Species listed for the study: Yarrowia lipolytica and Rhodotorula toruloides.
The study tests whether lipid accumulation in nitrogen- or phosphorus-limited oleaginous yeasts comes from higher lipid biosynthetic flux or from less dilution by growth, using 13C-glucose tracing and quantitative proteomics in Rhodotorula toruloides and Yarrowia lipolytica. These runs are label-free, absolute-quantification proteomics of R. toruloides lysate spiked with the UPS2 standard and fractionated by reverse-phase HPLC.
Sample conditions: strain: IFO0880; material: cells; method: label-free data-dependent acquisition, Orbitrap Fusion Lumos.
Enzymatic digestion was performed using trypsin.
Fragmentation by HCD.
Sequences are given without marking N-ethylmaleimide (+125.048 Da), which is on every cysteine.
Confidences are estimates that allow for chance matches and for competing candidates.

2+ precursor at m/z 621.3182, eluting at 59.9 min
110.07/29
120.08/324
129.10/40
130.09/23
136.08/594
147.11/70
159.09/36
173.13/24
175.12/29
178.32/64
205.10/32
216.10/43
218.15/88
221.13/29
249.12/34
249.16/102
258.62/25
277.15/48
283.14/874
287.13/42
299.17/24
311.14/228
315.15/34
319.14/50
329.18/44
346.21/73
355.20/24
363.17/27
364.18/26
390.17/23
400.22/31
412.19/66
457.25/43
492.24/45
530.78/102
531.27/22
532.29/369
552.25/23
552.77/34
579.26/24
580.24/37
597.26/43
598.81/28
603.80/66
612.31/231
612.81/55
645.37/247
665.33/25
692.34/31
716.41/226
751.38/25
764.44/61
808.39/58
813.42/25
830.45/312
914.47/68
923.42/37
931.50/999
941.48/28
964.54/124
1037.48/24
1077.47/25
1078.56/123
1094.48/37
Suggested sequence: YFTNAIWQAK
Confidence: confident, 99%
PTMs: none; Chemical formula: C60H84N14O15; Monoisotopic mass: 1240.6241 Da; Share of listed intensity explained: 84%; Cleavages seen: 9 of 9; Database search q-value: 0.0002; From protein: Proteophosphoglycan ppg4 (FGENESH: predicted gene_8.250, A0A0K3CFN4); Location: 248-257; Precursor neutral mass: 1240.622 Da
Fragment matches: 147.11 -> y_1, 218.15 -> y_2, 346.21 -> y_3, 532.29 -> y_4, 645.37 -> y_5, 716.41 -> y_6, 830.45 -> y_7, 931.50 -> y_8, 1078.56 -> y_9, 311.14 -> b_2, 412.19 -> b_3, 597.26 -> b_5, 129.10 -> y_1-H2O, 130.09 -> y_1-NH3, 329.18 -> y_3-NH3, 813.42 -> y_7-NH3, 914.47 -> y_8-NH3, 457.25 -> y_8-H2O++, 530.78 -> y_9-H2O++, 531.27 -> y_9-NH3++, 579.26 -> b_5-H2O, 580.24 -> b_5-NH3, 692.34 -> b_6-H2O, 283.14 -> a_2, 612.31 -> prec-H2O++, 612.81 -> prec-NH3++, 216.10 -> internal TN, 221.13 -> internal FT-CO, 249.12 -> internal FT, 287.13 -> internal TNA, 299.17 -> internal NAI, 315.15 -> internal WQ, 363.17 -> internal FTN, 400.22 -> internal TNAI, 120.08 -> imm F, 136.08 -> imm Y, 159.09 -> imm W